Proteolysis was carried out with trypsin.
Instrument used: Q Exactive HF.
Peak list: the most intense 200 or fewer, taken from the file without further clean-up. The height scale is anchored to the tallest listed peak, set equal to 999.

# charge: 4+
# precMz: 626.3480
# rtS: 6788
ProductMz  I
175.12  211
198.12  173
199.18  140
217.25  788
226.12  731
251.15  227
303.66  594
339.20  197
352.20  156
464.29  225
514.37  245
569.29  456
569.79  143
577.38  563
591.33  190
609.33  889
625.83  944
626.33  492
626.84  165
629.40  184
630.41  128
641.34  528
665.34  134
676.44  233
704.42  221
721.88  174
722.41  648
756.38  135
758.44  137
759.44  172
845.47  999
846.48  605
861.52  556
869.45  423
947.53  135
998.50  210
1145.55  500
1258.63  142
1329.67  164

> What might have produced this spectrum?
IHTSVAIPQIIALFELDHSIER
P(correct): 99%

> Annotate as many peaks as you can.
* 175.12 = y1
* 198.12 = internal PQ-CO
* 226.12 = internal PQ
* 251.15 = b2
* 339.20 = internal IPQ
* 352.20 = b3
* 591.33 = b6-H2O
* 609.33 = b6
* 641.34 = y5
* 665.34 = y11(2+)
* 704.42 = b7-H2O
* 721.88 = y12(2+)
* 722.41 = b7
* 756.38 = y6
* 869.45 = y7
* 947.53 = b9
* 998.50 = y8
* 1145.55 = y9
* 1258.63 = y10
* 1329.67 = y11

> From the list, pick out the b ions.
b2, b3, b6, b7 and b9.

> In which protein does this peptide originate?
Ascorbate-specific PTS system EIIA component (rmpA, Q93DA9), residues 110 to 131.